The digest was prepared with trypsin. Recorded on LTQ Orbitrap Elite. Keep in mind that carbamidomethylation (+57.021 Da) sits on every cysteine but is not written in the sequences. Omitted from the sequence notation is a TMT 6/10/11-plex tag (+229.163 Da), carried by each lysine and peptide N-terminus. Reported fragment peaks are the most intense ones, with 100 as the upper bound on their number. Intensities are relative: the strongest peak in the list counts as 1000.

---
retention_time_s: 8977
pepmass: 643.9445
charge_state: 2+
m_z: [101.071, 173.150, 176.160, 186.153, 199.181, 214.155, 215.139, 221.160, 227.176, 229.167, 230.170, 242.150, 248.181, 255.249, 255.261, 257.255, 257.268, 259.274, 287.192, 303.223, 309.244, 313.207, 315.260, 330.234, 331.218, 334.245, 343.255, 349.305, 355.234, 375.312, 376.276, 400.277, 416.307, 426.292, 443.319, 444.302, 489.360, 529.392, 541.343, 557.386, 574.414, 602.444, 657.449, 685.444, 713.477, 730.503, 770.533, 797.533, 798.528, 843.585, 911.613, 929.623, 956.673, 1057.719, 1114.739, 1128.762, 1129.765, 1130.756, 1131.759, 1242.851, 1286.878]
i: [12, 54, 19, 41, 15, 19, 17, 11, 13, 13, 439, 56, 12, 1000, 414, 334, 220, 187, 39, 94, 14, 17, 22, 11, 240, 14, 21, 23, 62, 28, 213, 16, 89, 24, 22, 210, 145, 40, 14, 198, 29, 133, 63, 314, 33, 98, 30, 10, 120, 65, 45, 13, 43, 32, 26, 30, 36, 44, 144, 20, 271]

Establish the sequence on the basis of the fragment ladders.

The precursor, m/z 643.9445 with charge state 2+, has neutral mass 1285.874 Da.

With water plus a proton (19.018) as the starting point, the y ladder from the C-terminus reads:
y1 376.276: +357.258 = K(+229.16)
y2 489.360: +113.084 = L/I
y3 602.444: +113.084 = L/I
y4 730.503: +128.059 = Q
y5 843.585: +113.082 = L/I
y6 956.673: +113.088 = L/I
The whole peptide (MH+) lies 330.21 above the last y ion, matching T with the terminal +229.16

Starting from a proton (1.007), the b series reads from the N-terminus:
b1 331.218: +330.211 = T with the terminal +229.16
b2 444.302: +113.084 = L/I
b3 557.386: +113.084 = L/I
b4 685.444: +128.058 = Q
b5 798.528: +113.084 = L/I
b6 911.613: +113.085 = L/I
Subtract the last b ion from the whole peptide (MH+, less water): 357.26 = K(+229.16)

Record: peptide TLLQLLK, matched; mass 1285.874 Da, calculated. The masses do not tell L from I, so that choice is not read from the ladders.

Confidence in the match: 95%
Labelled peaks: 101.071 [imm. Q] | 230.170 [cleaved tag] | 303.223 [a1] | 331.218 [b1] | 355.234 [int(LLQ)] | 376.276 [y1] | 416.307 [a2] | 426.292 [b2-18] | 444.302 [b2] | 489.360 [y2] | 529.392 [a3] | 557.386 [b3] | 602.444 [y3] | 657.449 [a4] | 685.444 [b4] | 713.477 [y4-17] | 730.503 [y4] | 770.533 [a5] | 798.528 [b5] | 843.585 [y5] | 911.613 [b6] | 956.673 [y6] | 1286.878 [precursor]